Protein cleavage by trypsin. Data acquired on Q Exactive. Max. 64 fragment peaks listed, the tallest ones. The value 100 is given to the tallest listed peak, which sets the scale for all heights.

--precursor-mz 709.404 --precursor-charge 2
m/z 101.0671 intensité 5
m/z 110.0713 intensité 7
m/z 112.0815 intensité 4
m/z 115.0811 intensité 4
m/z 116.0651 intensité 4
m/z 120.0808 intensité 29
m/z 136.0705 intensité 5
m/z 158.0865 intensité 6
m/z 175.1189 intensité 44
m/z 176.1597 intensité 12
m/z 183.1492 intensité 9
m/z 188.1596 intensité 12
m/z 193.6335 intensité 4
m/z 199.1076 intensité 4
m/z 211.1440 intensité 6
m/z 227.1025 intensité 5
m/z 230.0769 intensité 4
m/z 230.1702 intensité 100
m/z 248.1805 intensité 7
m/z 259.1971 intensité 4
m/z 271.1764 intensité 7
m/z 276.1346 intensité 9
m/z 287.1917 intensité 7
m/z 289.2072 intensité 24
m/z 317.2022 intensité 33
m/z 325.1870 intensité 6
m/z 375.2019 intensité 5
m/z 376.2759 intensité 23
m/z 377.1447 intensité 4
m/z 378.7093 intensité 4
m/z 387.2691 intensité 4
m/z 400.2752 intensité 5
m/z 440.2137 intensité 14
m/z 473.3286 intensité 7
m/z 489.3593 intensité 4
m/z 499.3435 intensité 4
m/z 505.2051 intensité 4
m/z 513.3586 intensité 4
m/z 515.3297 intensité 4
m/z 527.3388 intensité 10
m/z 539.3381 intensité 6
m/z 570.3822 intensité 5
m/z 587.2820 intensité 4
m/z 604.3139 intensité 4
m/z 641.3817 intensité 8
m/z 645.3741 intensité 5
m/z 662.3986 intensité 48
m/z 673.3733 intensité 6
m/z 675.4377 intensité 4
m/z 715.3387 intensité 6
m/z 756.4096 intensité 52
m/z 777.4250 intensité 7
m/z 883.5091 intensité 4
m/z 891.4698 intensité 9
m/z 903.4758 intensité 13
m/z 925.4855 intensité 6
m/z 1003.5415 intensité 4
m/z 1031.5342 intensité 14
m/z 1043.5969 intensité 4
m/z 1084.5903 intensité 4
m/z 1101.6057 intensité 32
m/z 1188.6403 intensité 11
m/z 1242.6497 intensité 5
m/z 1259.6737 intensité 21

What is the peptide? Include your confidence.
1. (tmt)-SPLNDFQVLR	very strong, 99%

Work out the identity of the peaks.
175.1189: y1 +R; 387.2691: y3 +VL; 515.3297: y4 +Q; 662.3986: y5 +F; 777.4250: y6 +D; 891.4698: y7 +N; 1101.6057: y9 +PL; 317.2022: b1 +(tmt)-S; 527.3388: b3 +PL; 641.3817: b4 +N; 756.4096: b5 +D; 903.4758: b6 +F; 1031.5342: b7 +Q; 271.1764: y2-NH3; 645.3741: y5-NH3; 289.2072: a1; 499.3435: a3; 1003.5415: a7; 183.1492: int(PL-CO); 211.1440: int(PL); 230.0769: int(ND); 276.1346: int(FQ); 325.1870: int(PLN); 375.2019: int(FQV); 377.1447: int(NDF); 440.2137: int(PLND); 505.2051: int(NDFQ); 587.2820: int(PLNDF); 715.3387: int(PLNDFQ); 120.0808: immonium F; 230.1702: tag ion

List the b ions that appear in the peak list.
b1, b3, b4, b5, b6 and b7.

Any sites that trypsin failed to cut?
No site was missed.